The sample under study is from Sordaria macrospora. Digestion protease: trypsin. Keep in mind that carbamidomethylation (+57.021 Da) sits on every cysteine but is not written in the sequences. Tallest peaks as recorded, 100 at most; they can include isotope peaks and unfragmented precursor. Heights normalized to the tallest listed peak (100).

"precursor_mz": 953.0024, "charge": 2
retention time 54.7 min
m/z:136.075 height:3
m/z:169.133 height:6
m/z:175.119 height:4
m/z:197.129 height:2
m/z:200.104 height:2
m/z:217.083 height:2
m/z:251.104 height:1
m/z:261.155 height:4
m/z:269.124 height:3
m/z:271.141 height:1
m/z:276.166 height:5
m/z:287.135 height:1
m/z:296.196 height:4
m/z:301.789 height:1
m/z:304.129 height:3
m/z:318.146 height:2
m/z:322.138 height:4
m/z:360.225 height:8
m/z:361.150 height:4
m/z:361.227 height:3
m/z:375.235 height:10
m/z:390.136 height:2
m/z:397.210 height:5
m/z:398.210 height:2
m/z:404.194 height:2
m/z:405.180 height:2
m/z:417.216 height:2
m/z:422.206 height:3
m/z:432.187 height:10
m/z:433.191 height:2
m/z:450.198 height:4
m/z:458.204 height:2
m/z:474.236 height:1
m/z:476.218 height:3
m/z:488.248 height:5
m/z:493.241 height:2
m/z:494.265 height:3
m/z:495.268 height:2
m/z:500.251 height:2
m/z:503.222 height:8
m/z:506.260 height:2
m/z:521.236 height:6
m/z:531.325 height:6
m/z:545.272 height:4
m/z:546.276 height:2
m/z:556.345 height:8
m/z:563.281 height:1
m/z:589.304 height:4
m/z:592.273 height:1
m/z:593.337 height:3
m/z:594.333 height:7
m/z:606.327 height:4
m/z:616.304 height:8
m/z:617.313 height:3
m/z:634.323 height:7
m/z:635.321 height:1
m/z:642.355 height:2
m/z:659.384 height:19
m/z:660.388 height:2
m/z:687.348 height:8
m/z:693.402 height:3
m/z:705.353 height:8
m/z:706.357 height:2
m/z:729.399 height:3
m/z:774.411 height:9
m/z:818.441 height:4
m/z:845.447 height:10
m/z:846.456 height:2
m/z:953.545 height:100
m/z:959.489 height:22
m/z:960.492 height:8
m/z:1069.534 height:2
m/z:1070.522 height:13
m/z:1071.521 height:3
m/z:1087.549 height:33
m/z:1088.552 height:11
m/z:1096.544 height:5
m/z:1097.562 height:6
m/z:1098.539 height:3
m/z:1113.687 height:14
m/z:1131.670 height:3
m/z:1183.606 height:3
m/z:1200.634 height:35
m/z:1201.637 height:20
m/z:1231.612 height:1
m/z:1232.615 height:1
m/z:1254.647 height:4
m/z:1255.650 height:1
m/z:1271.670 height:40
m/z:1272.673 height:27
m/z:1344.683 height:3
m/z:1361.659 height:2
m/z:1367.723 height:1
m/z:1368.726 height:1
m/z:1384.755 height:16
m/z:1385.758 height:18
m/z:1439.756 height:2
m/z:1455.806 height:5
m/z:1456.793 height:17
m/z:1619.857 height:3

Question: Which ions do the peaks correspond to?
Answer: y(1)+ +R at 175.119, y(2)+ +T at 276.166, y(3)+ +V at 375.235, y(5)+ +GV at 531.325, y(6)+ +Q at 659.384, y(7)+ +D at 774.411, y(8)+ +A at 845.447, y(9)+ +N at 959.489, y(10)+ +Q at 1087.549, y(11)+ +L at 1200.634, y(12)+ +A at 1271.670, y(13)+ +L at 1384.755, b(3)+ +AGA at 200.104, b(4)+ +S at 287.135, b(5)+ +Y at 450.198, b(6)+ +A at 521.236, b(7)+ +L at 634.323, b(8)+ +A at 705.353, b(9)+ +L at 818.441, y(6)-NH3+ at 642.355, y(10)-H2O+ at 1069.534, y(10)-NH3+ at 1070.522, y(11)-NH3+ at 1183.606, y(12)-NH3+ at 1254.647, y(13)-NH3+ at 1367.723, b(4)-H2O+ at 269.124, b(5)-H2O+ at 432.187, b(6)-H2O+ at 503.222, b(7)-H2O+ at 616.304, b(8)-H2O+ at 687.348, a(5)+ at 422.206, a(6)+ at 493.241, a(7)+ at 606.327, internal SY at 251.104, internal ASY-H2O at 304.129, internal ASY at 322.138, immonium Y at 136.075, b(5)-H2O+ isotope at 433.191, b(7)-H2O+ isotope at 617.313, b(7)+ isotope at 635.321, y(6)+ isotope at 660.388, b(8)+ isotope at 706.357, y(8)+ isotope at 846.456, y(9)+ isotope at 960.492, y(10)-NH3+ isotope at 1071.521, y(10)+ isotope at 1088.552, y(11)+ isotope at 1201.637, y(12)-NH3+ isotope at 1255.650, y(12)+ isotope at 1272.673, y(13)-NH3+ isotope at 1368.726, y(13)+ isotope at 1385.758

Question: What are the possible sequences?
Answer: AGASYALALQNADQGVVTR
Estimated confidence: 90%
Runners-up: none

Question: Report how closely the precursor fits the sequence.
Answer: Theoretical m/z = 952.9949, thus error = +7.9 ppm.

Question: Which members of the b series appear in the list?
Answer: b3, b4, b5, b6, b7, b8 and b9.